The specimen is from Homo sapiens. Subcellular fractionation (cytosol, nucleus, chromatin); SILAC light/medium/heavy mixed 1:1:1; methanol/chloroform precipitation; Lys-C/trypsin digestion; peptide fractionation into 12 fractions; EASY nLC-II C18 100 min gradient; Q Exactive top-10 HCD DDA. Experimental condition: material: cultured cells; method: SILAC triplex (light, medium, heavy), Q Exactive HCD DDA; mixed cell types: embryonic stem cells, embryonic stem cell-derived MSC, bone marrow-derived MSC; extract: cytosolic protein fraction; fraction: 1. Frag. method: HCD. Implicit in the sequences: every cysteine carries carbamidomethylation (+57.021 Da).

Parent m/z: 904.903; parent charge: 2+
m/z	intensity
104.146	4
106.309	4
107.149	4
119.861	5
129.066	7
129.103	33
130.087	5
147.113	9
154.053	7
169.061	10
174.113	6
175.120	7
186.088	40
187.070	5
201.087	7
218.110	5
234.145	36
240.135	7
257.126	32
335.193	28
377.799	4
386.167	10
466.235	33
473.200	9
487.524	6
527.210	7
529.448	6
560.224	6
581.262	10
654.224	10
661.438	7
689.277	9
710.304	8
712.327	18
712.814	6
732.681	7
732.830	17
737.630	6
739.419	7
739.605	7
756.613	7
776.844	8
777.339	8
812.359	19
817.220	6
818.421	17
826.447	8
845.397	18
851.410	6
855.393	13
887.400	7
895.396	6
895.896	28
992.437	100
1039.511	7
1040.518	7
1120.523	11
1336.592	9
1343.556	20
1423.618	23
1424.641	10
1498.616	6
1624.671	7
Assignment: GQAESSEKPNAEDMTSK
Conf.: 99%
Mods: none
Explained intensity: 66%
Backbone bonds with an ion: 14 of 16
Source protein: Protein arginine N-methyltransferase 1 (PRMT1, Q99873)
Location: 34-50
Ions assigned:
129.103 y1-H2O
130.087 y1-NH3
147.113 y1
169.061 b2-NH3
186.088 b2
201.087 int. AE
234.145 y2
257.126 b3
335.193 y3
386.167 b4
466.235 y4
473.200 b5
527.210 int. PNAED
560.224 b6
581.262 y5
689.277 b7
710.304 y6
712.327 y13²⁺
776.844 y14²⁺
812.359 y15²⁺
895.396 y8
895.896 prec-H2O²⁺
992.437 y9
1120.523 y10
1336.592 y12
1343.556 b13
1423.618 y13